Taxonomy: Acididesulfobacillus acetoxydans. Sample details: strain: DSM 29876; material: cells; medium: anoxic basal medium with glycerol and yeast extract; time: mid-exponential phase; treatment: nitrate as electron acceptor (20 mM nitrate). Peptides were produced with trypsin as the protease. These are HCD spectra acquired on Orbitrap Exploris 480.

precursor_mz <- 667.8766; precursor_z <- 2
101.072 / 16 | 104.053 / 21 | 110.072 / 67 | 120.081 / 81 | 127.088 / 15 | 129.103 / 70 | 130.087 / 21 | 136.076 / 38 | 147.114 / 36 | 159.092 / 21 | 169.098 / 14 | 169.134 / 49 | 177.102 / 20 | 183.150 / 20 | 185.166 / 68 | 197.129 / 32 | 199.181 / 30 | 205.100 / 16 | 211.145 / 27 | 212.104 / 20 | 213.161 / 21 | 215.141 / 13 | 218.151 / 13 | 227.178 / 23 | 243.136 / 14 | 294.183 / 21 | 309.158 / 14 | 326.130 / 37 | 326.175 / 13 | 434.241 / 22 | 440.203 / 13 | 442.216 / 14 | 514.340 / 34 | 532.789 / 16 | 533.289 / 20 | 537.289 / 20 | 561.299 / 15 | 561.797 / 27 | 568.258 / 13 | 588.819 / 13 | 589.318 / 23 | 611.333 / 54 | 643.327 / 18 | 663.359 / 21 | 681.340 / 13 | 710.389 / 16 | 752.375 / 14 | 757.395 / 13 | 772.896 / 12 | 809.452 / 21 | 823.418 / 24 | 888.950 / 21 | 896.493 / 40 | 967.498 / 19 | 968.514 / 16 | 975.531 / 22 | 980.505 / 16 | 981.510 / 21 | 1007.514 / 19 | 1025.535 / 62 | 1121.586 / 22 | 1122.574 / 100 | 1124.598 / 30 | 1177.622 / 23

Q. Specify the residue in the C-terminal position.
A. Lysine, K.

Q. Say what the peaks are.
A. 147.114 [y1] | 434.241 [y3] | 710.389 [y5] | 809.452 [y6] | 896.493 [y7] | 1025.535 [y8] | 1124.598 [y9] | 611.333 [y10++] | 211.145 [b2] | 129.103 [y1-H2O] | 130.087 [y1-NH3] | 1007.514 [y8-H2O] | 183.150 [a2] | 326.175 [PVE internal] | 136.076 [immonium Y] | 159.092 [immonium W]

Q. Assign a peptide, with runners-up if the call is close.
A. LPVESVYLWTK
Certainty: secure
Competing matches: none
Another precursor seems to contribute: MGHIELAAPVSHIWYFK/3 at m/z 667.02, with 294.183 [y2] | 326.130 [b3] | 568.258 [b5] | 643.327 [y4] | 681.340 [b6] | 752.375 [b7] | 823.418 [b8] | 980.505 [y7]